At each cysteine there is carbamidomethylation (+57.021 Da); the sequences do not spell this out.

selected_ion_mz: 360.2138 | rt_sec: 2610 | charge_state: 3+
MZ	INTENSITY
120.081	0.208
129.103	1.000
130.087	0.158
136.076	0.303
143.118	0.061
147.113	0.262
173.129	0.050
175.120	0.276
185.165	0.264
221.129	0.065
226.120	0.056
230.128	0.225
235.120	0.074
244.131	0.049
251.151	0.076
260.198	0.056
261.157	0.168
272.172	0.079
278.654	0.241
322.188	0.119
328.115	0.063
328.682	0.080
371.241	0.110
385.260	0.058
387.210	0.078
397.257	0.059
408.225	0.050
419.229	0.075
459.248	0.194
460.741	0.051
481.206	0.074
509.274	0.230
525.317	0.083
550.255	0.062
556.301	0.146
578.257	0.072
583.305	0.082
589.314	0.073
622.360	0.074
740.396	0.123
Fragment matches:
147.113: y(1) +K
260.198: y(2) +I
397.257: y(3) +H
740.396: y(6) +DDI
419.229: y(7) 2+ +P
129.103: y(1)-H2O
130.087: y(1)-NH3
Sequence: LKPDDIHIK
Conf.: 0.90
Chemical formula: C49H83N13O14
Calculated monoisotopic mass: 1077.6182 Da
Mass error: +1.2 ppm
Bond coverage: 5 of 8
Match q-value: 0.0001
Source protein: U1 small nuclear ribonucleoprotein 70 kDa (A0A8R2AGJ1)
Species: Bombyx mori
Measured neutral mass: 1077.620 Da
Order not fixed by the main ion series: L1-K2, D4-I6

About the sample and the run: Sampled organism(s): Bombyx mori. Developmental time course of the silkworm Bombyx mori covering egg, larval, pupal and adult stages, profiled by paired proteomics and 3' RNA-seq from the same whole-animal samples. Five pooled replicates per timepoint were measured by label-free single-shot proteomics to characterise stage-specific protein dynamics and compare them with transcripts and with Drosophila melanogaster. Experimental condition: material: whole animal; time: pupa, day 3 post-pupation; stage: pupa. Enzyme: trypsin. Fragment spectra were generated by HCD and measured on Orbitrap Exploris 480.